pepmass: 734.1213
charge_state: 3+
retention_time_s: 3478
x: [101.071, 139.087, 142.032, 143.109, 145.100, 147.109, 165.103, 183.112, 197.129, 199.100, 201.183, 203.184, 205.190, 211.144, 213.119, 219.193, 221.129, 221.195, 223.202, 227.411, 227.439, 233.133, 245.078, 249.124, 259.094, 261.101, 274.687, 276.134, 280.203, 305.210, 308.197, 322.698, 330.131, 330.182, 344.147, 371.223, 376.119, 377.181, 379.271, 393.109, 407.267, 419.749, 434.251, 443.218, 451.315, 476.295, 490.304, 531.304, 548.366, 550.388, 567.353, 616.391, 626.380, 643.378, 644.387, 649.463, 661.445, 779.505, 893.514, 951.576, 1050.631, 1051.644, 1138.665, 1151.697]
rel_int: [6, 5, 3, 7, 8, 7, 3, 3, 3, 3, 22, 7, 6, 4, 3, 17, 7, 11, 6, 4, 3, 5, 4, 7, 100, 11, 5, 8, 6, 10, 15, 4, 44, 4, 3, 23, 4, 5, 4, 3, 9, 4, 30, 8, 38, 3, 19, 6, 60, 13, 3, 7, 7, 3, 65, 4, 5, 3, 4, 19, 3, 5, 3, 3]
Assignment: (+304.21)-EPLPPIVTFQLIPK(+304.21)
How sure: 99%
Theoretical neutral mass: 2199.3492 Da
Matched intensity: 38%
Measured neutral mass: 2199.342 Da
Assignments: imm(Q) = 101.071, y2^2 = 274.687, tag ion = 305.210, int PLP = 308.197, int TFQ = 377.181, b1 = 434.251, y1 = 451.315, b2 = 531.304, y2 = 548.366, a3 = 616.391, b3-H2O = 626.380, b3 = 644.387, y3 = 661.445, b6 = 951.576, b8 = 1151.697

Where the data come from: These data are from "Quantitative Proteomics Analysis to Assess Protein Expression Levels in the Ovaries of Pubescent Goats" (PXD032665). Biological source: Capra hircus. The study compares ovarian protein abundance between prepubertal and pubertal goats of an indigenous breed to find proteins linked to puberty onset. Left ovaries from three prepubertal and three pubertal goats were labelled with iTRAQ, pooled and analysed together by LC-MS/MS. Experimental condition: strain: Anhui white goat; material: ovary; itraq mix: prepubertal and pubertal ovaries. The proteins were cleaved with trypsin. Note that the instrument was Q Exactive HF.